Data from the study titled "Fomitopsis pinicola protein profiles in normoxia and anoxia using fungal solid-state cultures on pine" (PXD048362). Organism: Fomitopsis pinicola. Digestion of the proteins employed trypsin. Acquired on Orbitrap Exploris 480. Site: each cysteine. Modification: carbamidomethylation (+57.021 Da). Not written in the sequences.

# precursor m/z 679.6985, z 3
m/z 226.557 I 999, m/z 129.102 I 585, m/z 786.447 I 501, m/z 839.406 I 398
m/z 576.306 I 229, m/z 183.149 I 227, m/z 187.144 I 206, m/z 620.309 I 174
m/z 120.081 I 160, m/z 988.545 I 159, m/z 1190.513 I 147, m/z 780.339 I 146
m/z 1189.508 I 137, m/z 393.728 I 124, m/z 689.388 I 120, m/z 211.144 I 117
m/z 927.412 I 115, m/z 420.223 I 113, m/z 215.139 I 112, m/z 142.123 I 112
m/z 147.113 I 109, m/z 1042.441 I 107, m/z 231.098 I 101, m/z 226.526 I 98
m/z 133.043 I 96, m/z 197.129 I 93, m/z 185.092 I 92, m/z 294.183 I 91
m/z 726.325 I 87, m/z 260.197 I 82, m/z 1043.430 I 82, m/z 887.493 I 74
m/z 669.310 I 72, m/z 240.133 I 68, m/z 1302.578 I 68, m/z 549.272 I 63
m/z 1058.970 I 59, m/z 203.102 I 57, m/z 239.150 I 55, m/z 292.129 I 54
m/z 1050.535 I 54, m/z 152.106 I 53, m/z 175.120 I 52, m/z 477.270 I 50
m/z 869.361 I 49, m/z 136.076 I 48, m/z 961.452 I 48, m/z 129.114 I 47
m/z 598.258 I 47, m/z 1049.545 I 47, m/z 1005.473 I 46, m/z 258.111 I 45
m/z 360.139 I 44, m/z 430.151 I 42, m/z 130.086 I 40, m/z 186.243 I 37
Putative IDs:
1. M[+15.9949]AELHAGIPISTPISTINR [90%]
Molecular formula: C88H149N25O28S
Theoretical neutral mass: 2036.0725 Da
Error: +0.6 ppm
Bonds covered: 6 of 18
Protein: Thiolase (FOMPIDRAFT_1029944, S8E9B6)
Assignments: 175.120 y1, 988.545 y9, 598.258 b5, 669.310 b6, 726.325 b7, 839.406 b8, 1049.545 b10, 129.114 R immonium